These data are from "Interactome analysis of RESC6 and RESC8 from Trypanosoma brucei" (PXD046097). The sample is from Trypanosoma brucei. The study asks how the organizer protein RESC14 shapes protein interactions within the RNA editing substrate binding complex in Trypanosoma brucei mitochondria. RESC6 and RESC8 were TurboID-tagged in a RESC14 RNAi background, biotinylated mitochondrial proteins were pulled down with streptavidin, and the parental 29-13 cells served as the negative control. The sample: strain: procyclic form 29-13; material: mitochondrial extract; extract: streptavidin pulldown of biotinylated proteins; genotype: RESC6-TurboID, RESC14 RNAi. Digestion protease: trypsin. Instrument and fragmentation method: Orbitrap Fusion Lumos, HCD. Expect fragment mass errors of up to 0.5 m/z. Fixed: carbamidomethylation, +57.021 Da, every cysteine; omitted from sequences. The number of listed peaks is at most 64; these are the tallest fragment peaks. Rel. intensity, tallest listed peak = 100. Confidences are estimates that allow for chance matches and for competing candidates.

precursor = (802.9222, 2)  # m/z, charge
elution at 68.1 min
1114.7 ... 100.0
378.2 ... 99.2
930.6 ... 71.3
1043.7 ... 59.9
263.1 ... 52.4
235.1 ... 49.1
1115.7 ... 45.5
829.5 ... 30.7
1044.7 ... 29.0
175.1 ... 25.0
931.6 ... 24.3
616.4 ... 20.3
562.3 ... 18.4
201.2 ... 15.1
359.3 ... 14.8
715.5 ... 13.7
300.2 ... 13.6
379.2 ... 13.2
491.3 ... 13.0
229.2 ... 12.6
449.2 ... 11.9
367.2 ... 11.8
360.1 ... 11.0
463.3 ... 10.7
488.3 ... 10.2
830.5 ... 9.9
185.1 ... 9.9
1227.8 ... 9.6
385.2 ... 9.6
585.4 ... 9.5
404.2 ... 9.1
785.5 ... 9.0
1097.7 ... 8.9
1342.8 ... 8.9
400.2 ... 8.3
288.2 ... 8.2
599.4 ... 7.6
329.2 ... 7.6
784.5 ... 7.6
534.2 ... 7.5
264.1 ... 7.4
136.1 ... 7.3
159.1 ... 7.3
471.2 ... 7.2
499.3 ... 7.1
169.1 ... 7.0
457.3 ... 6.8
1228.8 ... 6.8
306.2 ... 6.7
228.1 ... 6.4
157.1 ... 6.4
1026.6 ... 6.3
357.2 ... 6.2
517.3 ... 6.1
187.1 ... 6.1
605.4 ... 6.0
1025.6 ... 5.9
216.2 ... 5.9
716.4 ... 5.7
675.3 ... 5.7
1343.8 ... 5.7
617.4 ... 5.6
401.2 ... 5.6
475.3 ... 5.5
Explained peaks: y1 175.1; y2 288.2; y3 359.3; y4 488.3; y5 616.4; y6 715.5; y7 829.5; y8 930.6; y9 1043.7; y10 1114.7; y11 1227.8; y12 1342.8; b2 263.1; b3 378.2; b4 491.3; b5 562.3; b6 675.3; y1-H2O 157.1; y4-NH3 471.2; y5-NH3 599.4; y9-H2O 1025.6; y9-NH3 1026.6; y10-NH3 1097.7; y11-H2O^2+ 605.4; a2 235.1; a4 463.3; a5 534.2; b3 iso1 379.2; y5 iso1 617.4; y6 iso1 716.4; y7 iso1 830.5; y8 iso1 931.6; y9 iso1 1044.7; y10 iso1 1115.7; y11 iso1 1228.8; y12 iso1 1343.8
Interpretation: DFDIALTNVQEALR
Reliability: 99%
Mods: none
Mass error: +5.8 ppm
Share of listed intensity explained: 78%
Bond coverage: 12 of 13
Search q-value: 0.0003
Protein's organism: Trypanosoma brucei
Observed mass: 1603.830 Da
Residues the ladder does not order: D1-F2